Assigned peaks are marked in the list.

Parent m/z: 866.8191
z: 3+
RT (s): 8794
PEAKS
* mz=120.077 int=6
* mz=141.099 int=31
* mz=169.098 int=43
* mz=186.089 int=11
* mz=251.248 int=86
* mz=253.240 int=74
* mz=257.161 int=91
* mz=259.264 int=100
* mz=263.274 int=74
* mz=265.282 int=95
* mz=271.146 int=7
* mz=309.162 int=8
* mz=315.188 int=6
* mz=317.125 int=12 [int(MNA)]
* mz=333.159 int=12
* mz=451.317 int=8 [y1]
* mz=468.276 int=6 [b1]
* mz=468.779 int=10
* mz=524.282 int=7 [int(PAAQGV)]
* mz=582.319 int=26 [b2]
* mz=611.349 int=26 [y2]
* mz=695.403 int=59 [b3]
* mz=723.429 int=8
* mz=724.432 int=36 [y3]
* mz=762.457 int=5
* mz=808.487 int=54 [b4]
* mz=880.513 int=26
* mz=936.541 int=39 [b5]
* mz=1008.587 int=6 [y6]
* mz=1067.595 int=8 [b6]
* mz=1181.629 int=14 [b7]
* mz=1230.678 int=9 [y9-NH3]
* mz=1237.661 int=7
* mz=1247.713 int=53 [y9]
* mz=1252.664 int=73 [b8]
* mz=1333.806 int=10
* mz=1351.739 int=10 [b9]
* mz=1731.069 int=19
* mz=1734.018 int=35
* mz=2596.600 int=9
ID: [TMTpro]-YNILQMNAVPAAQGVLC[Carbamidomethyl]K[TMTpro] (99%)
Chemical formula: C103[13C]14H194N26[15N]4O31S2; Calculated mass: 2597.4319 Da; Mass error: +1.4 ppm; Explained intensity: 37%

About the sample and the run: In terms of species, the sample is from Cricetulus griseus. Sample details: run type: fraction series; strain: CHO-K1 GS; material: cells; extract: tryptic peptides, high pH reversed-phase fraction; fraction: fraction 4. Protease used: trypsin. Recorded on timsTOF Pro.